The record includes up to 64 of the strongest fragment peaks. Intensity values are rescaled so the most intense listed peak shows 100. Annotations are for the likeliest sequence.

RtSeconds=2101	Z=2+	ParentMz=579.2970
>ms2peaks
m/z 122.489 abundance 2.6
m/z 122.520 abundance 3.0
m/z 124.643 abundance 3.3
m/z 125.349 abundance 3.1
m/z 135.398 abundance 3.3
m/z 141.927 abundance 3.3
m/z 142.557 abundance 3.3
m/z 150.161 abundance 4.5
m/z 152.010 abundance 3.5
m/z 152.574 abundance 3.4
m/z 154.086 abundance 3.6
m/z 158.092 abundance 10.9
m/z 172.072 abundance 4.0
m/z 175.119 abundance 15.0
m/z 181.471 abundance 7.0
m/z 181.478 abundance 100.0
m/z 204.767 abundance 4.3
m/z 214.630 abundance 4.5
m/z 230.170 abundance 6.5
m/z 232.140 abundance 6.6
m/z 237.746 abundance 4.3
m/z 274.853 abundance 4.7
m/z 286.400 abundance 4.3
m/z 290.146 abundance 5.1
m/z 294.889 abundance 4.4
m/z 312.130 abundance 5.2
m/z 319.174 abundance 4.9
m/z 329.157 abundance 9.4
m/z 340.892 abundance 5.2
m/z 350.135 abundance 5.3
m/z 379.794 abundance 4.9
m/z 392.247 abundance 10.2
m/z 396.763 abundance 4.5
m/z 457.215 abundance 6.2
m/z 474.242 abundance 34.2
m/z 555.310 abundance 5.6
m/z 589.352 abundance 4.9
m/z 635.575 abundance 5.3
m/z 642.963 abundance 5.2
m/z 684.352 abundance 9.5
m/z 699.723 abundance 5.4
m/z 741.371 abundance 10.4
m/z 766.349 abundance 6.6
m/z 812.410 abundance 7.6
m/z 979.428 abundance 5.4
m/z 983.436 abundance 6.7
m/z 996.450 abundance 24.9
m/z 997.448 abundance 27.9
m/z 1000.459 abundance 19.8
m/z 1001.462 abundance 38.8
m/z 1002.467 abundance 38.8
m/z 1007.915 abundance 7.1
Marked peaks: y1-NH3 = 158.092, y1 = 175.119, y2 = 232.140, y3-NH3 = 329.157, YEG internal = 350.135, b1 = 392.247, y5-NH3 = 457.215, y5 = 474.242, b2 = 555.310, b3 = 684.352, b4 = 741.371, y7 = 766.349, b5 = 812.410
Peptide matches: {"[TMTpro]-SYEGANGR": 0.99}
Monoisotopic mass: 1156.5797 Da; Error: -0.3 ppm; Explained intensity: 26%; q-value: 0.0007; Taxon: Mus musculus; Observed mass: 1156.579 Da

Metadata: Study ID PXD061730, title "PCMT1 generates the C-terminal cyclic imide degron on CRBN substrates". Organisms in this study: Homo sapiens and Mus musculus. The study tests whether the enzyme PCMT1 forms the C-terminal cyclic imide degron recognised by cereblon (CRBN), and how PCMT1 and CRBN regulate substrates such as GLUL and PPA1. The deposited runs are high-pH fractions of one TMT-multiplexed proteome of hippocampus from wild-type and Crbn knockout mice, with 4 mice per genotype. Sample conditions: run type: fraction series; material: hippocampus; tmt channels: wild type and Crbn knockout mice (4 each); fraction: 10. Digested with trypsin. Setup: Orbitrap Eclipse, HCD.